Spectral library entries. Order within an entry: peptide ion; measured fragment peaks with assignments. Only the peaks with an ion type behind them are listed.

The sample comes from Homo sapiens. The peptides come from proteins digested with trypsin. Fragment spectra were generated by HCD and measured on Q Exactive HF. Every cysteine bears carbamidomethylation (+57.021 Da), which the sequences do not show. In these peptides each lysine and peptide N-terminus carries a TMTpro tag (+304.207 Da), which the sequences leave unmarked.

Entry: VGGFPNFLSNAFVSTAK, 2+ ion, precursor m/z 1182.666
(120.081, 682) = imm(F)
(212.103, 738) = PN internal
(305.215, 3665) = cleaved tag
(359.172, 1473) = FPN internal
(376.288, 3047) = a1
(404.283, 7458) = b1
(451.321, 6600) = y1
(461.305, 1710) = b2
(518.326, 4461) = b3
(522.358, 3720) = y2
(623.406, 2697) = y3
(637.400, 6159) = a4
(665.395, 9999) = b4
(710.438, 7878) = y4
(809.507, 2922) = y5
(876.492, 2179) = b6
(956.575, 2200) = y6
(995.566, 1110) = a7
(1023.561, 2447) = b7
(1027.613, 1527) = y7
(1136.646, 2007) = b8
(1141.656, 1167) = y8
(1174.155, 674) = prec-NH3++
(1223.679, 952) = b9
(1228.687, 2283) = y9
(1337.722, 970) = b10
(1341.772, 974) = y10
(1408.758, 1411) = b11
(1555.822, 952) = b12
(1654.893, 834) = b13
(1699.938, 1531) = y13
Match confidence: 0.99

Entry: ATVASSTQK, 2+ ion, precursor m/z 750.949
(305.215, 5856) = cleaved tag
(348.257, 3116) = a1
(376.252, 9999) = b1
(451.321, 8598) = y1
(477.300, 9071) = b2
(548.372, 2245) = a3
(558.359, 1329) = b3-H2O
(576.369, 7269) = b3
(579.380, 3702) = y2
(647.406, 7092) = b4
(680.428, 4035) = y3
(734.438, 3582) = b5
(741.945, 1732) = prec-H2O++
(767.462, 3702) = y4
(803.460, 1524) = b6-H2O
(821.468, 1976) = b6
(854.493, 6603) = y5
(904.507, 2086) = b7-H2O
(922.520, 1902) = b7
(925.531, 6906) = y6
(1024.598, 2639) = y7
(1032.563, 1313) = b8-H2O
(1050.574, 2409) = b8
(1125.645, 4561) = y8
Match confidence: 0.99

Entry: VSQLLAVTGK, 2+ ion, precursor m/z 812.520
(216.099, 849) = SQ internal
(305.215, 4075) = cleaved tag
(329.183, 936) = SQL internal
(376.289, 3856) = a1
(404.283, 9718) = b1
(451.321, 2919) = y1
(491.316, 3063) = b2
(508.342, 6625) = y2
(591.379, 1473) = a3
(601.366, 1478) = b3-H2O
(609.390, 9999) = y3
(619.375, 6708) = b3
(704.466, 1799) = a4
(708.459, 4759) = y4
(732.459, 8927) = b4
(779.497, 6093) = y5
(817.549, 769) = a5
(845.544, 7197) = b5
(888.584, 517) = a6
(892.581, 3415) = y6
(916.581, 7769) = b6
(1005.665, 1417) = y7
(1015.649, 4428) = b7
(1116.697, 1495) = b8
(1133.723, 591) = y8
(1220.751, 1872) = y9
Match confidence: 0.99

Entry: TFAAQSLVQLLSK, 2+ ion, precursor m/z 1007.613
(305.215, 3822) = cleaved tag
(406.263, 6047) = b1
(451.321, 7000) = y1
(525.338, 1066) = a2
(538.353, 9999) = y2
(553.332, 4014) = b2
(596.373, 1274) = a3
(624.369, 6848) = b3
(651.438, 6843) = y3
(695.407, 5420) = b4
(764.521, 4546) = y4
(795.470, 967) = a5
(823.465, 5577) = b5
(875.556, 1692) = y5-NH3
(892.487, 1924) = b6-H2O
(892.583, 3979) = y5
(910.497, 5519) = b6
(991.650, 3306) = y6
(995.588, 1110) = a7
(1005.571, 3013) = b7-H2O
(1023.582, 4649) = b7
(1104.743, 950) = y7
(1122.651, 6588) = b8
(1191.770, 1955) = y8
(1250.708, 3785) = b9
(1319.816, 1321) = y9
(1363.793, 2597) = b10
(1390.864, 1003) = y10
(1476.879, 1463) = b11
Match confidence: 0.99

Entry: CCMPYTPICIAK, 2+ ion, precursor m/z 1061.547
(305.215, 5000) = cleaved tag
(371.175, 1759) = PIC internal
(451.320, 9999) = y1
(465.246, 4091) = b1
(522.358, 6487) = y2
(597.282, 2545) = a2
(625.277, 6854) = b2
(635.442, 2238) = y3
(728.322, 4429) = a3
(756.317, 9003) = b3
(795.474, 3654) = y4
(1005.611, 6512) = y6
(1016.437, 2474) = b5
(1017.438, 2505) = b5 iso1
(1106.659, 1383) = y7
(1107.660, 1529) = y7 iso1
(1117.482, 3554) = b6
(1118.485, 3981) = b6 iso1
(1366.774, 1603) = y9
Match confidence: 0.99

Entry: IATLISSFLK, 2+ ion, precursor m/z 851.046
(120.081, 691) = imm(F)
(305.214, 3933) = cleaved tag
(390.304, 4127) = a1
(418.299, 9999) = b1
(451.320, 8571) = y1
(489.336, 5073) = b2
(562.390, 833) = a3
(564.405, 3754) = y2
(572.376, 1165) = b3-H2O
(590.385, 5514) = b3
(675.474, 952) = a4
(685.457, 1940) = b4-H2O
(703.469, 6568) = b4
(711.475, 2033) = y3
(798.505, 2890) = y4
(816.553, 5234) = b5
(885.537, 5587) = y5
(903.583, 1989) = b6
(972.607, 1588) = b7-H2O
(990.615, 734) = b7
(998.623, 2437) = y6
(1111.703, 1331) = y7
(1119.670, 1320) = b8-H2O
(1212.752, 1080) = y8
(1250.769, 1061) = b9
(1283.786, 1895) = y9
Match confidence: 0.99